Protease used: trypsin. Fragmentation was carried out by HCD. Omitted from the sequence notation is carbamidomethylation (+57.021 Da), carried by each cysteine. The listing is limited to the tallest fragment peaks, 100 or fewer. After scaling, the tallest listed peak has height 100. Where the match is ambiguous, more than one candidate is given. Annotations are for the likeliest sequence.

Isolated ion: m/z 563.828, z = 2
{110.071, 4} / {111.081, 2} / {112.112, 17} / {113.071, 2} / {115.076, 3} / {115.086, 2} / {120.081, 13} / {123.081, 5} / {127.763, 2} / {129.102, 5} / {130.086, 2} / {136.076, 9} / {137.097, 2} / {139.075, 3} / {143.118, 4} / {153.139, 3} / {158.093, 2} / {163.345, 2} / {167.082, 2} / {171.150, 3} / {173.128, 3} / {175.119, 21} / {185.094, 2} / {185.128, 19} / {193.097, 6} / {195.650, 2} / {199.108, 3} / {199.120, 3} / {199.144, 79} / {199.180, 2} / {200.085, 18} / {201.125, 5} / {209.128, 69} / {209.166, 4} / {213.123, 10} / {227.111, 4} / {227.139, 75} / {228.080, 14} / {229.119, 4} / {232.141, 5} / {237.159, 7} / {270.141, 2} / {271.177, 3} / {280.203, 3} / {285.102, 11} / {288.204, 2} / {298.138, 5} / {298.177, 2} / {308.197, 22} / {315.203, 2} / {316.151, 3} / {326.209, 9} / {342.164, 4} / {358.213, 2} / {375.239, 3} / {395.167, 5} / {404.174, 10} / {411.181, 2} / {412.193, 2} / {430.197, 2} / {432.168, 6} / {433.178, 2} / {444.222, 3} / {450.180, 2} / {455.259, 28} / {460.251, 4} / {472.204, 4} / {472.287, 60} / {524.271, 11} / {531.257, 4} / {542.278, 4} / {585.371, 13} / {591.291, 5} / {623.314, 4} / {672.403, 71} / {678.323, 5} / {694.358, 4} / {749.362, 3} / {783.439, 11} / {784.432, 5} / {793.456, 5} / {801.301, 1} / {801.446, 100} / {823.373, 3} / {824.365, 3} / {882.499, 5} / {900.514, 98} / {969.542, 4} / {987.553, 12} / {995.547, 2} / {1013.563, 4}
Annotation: y1 175.12; y2 288.20; y3 375.24; y4 472.29; y5 585.37; y6 672.40; y7 801.45; y8 900.51; y9 987.55; b2 227.14; b3 326.21; b5 542.28; y1-NH3 158.09; y2-NH3 271.18; y3-NH3 358.21; y7-H2O 783.44; y8-H2O 882.50; y9-H2O 969.54; b2-H2O 209.13; b3-H2O 308.20; b5-H2O 524.27; a1 112.11; a2 199.14; SI-CO internal 173.13; SI internal 201.13; VE internal 229.12; SVE-H2O internal 298.14; SIP internal 298.18; SVE internal 316.15
Best candidate: (+26.02)-ISVESIPSLR
Confidence in the match: fair
Not ruled out: none